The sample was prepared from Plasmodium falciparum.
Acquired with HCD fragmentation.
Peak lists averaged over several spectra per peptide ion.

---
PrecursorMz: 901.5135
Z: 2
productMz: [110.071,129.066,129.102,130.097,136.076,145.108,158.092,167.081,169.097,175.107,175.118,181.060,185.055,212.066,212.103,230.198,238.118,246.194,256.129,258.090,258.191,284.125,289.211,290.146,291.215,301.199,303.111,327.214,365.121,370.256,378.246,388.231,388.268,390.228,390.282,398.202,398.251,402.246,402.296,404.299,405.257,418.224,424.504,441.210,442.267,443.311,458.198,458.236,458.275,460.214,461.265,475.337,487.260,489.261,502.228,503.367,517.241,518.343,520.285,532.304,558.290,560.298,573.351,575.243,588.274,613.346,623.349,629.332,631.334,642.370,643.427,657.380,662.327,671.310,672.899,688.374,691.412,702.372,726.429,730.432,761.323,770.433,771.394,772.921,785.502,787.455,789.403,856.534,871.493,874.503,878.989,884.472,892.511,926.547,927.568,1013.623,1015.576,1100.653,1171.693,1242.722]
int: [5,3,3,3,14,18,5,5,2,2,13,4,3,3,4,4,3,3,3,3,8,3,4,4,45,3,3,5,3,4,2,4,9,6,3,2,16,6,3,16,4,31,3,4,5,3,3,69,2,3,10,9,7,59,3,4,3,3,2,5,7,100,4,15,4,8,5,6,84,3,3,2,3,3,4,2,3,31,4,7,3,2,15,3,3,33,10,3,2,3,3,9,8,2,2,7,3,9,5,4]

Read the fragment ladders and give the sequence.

A neutral mass of 1801.012 Da follows from the precursor at m/z 901.5135 with charge 2+.

From the C-terminus, the y series, with water plus one proton (19.018) as its origin:
y1 175.118: +156.100 = R
y2 290.146: +115.028 = D
y4 458.236: +168.090 = possibly A + P (order not shown)
y5 730.432: +272.196 = K(+144.10)
y6 787.455: +57.023 = G
y8 1013.623: +226.168 = tentatively L/I + L/I
y9 1100.653: +87.030 = S
y10 1171.693: +71.040 = A
y11 1242.722: +71.029 = A
Going from the last y ion to the whole peptide (MH+): 559.30 = a gap that this step does not resolve

Take a proton (1.007) as the start and read the b series from the N-terminus:
b1 258.191: +257.184 = L/I with the terminal +144.10
b ion 418.224: +160.033 = possibly C + G (order not shown)
b ion 489.261: +71.037 = A
b ion 560.298: +71.037 = A
b ion 631.334: +71.036 = A
b ion 702.372: +71.038 = A
b ion 789.403: +87.031 = S
b ion 1015.576: +226.173 = tentatively L/I + L/I

That gives (itraq4)-L(160.033 Da)AAAAS(226.173 Da)GK(itraq4)(168.090 Da)DR; these steps do not settle the rest. L = Leu or Ile.

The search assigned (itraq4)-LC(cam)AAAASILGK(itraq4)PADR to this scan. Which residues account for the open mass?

The gap of 160.033 is C(cam), calculated 160.031.
The gap of 226.173 is IL, calculated 226.168.
The gap of 168.090 is PA, calculated 168.090.
Whole peptide: calculated 1801.012 Da, measured 1801.012.

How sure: very high
Matched peaks: cleaved tag 145.108 | y(1)-NH3 158.092 | int. PA 169.097 | y(1) 175.118 | a(1) 230.198 | b(1) 258.191 | int. PAD 284.125 | y(2) 290.146 | int. C(cam)AA 303.111 | int. K(itraq4)P 370.256 | a(2) 390.228 | b(2) 418.224 | y(4)-NH3 441.210 | int. LGK(itraq4) 443.311 | y(4) 458.236 | a(3) 461.265 | b(3) 489.261 | a(4) 532.304 | b(4) 560.298 | b(5) 631.334 | y(12)++ 657.380 | b(11)++ 672.899 | b(6) 702.372 | y(5) 730.432 | y(6)-NH3 770.433 | b(7)-H2O 771.394 | y(14)++ 772.921 | y(6) 787.455 | b(7) 789.403 | b(8)-H2O 884.472 | prec-H2O++ 892.511 | y(8) 1013.623 | b(9) 1015.576 | y(9) 1100.653 | y(10) 1171.693 | y(11) 1242.722